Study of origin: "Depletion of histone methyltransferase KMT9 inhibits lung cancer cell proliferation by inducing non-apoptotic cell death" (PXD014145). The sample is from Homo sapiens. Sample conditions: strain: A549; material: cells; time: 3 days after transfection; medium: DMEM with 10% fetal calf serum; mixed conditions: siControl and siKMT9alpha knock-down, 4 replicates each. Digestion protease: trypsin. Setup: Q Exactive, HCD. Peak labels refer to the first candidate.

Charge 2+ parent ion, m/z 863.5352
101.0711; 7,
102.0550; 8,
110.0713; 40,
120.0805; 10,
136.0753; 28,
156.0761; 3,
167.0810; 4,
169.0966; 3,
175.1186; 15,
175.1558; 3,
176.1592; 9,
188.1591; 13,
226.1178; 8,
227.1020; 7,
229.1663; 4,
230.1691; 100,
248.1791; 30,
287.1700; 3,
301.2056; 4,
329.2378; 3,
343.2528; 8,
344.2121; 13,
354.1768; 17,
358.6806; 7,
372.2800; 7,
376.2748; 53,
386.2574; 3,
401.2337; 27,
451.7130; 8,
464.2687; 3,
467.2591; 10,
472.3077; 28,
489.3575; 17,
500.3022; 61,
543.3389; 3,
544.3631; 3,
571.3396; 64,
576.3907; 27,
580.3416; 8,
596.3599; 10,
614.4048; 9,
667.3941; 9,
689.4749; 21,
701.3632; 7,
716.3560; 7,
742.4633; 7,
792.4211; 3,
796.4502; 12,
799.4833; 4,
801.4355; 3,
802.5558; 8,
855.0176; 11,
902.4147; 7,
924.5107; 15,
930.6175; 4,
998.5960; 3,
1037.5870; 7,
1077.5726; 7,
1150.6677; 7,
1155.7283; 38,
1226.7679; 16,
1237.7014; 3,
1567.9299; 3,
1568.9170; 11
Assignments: 376.2748 (y1 +K(+229.16)) | 489.3575 (y2 +I) | 576.3907 (y3 +S) | 689.4749 (y4 +L) | 802.5558 (y5 +I) | 930.6175 (y6 +Q) | 1155.7283 (y9 +PGA) | 1226.7679 (y10 +A) | 344.2121 (b1 +(+229.16)-N) | 401.2337 (b2 +G) | 500.3022 (b3 +V) | 571.3396 (b4 +A) | 796.4502 (b7 +PGA) | 924.5107 (b8 +Q) | 1037.5870 (b9 +I) | 1150.6677 (b10 +L) | 1237.7014 (b11 +S) | 472.3077 (a3) | 855.0176 (p-17^2+) | 169.0966 (int. AP) | 226.1178 (int. APG) | 354.1768 (int. PGAQ) | 467.2591 (int. PGAQI) | 580.3416 (int. PGAQIL) | 101.0711 (immonium Q) | 230.1691 (whole tag)
Peptide call: (+229.16)-NGVAPGAQILSIK(+229.16), probability 0.99
Chemical formula: C72[13C]8H138N18[15N]2O21
Monoisotopic mass: 1725.0554 Da
Error: +0.2 ppm
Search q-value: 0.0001
Protein's organism: Homo sapiens
Order not fixed by the main ion series: P5-A7